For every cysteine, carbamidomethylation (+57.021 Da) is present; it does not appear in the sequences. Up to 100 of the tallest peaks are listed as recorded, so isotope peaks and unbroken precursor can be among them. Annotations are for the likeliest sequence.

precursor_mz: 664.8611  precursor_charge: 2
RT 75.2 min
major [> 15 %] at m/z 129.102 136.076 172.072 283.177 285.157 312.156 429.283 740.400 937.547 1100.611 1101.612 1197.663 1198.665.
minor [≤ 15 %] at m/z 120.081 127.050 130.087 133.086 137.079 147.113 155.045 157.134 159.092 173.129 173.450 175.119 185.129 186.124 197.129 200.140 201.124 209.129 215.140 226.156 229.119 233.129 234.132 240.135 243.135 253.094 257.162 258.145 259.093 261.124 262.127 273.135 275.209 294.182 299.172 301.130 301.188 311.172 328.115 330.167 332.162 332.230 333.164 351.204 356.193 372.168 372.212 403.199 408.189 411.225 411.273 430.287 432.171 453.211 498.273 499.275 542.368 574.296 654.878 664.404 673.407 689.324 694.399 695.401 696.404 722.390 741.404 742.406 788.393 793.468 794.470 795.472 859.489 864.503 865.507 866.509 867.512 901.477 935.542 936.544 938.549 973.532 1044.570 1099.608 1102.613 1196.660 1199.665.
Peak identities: 129.10 -> y1-H2O | 130.09 -> y1-NH3 | 147.11 -> y1 | 155.05 -> b2-NH3 | 159.09 -> imm. W | 172.07 -> b2 | 257.16 -> a3 | 275.21 -> y2 | 283.18 -> internal PGK | 285.16 -> b3 | 299.17 -> internal NLA | 332.23 -> y3 | 356.19 -> b4 | 372.17 -> internal ANW | 411.27 -> y4-H2O | 429.28 -> y4 | 430.29 -> y4 isotope | 432.17 -> internal NWM | 453.21 -> b5-NH3 | 542.37 -> y5 | 673.41 -> y6 | 859.49 -> y7 | 973.53 -> y8 | 1044.57 -> y9
Top candidate: GNLANWMIPGKK (prob. 99%)
Elemental formula: C60H97N17O15S; Calculated monoisotopic mass: 1327.7071 Da; Precursor error: +0.4 ppm; Explained intensity: 38%; Protein: 3-oxoacid CoA-transferase, B subunit (dxnH2, D5RCS1); Residues: 114-125; Residues the ladder does not order: G1-N2

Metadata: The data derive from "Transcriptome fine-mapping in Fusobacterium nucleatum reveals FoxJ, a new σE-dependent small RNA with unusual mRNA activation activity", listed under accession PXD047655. The sample analysed here came from Fusobacterium nucleatum subsp. nucleatum ATCC 23726. Sample details: strain: ATCC 23726; material: cells; genome: NZ_CP028109.1. Digestion of the proteins employed trypsin. Fragment spectra were generated by HCD and measured on Orbitrap Fusion.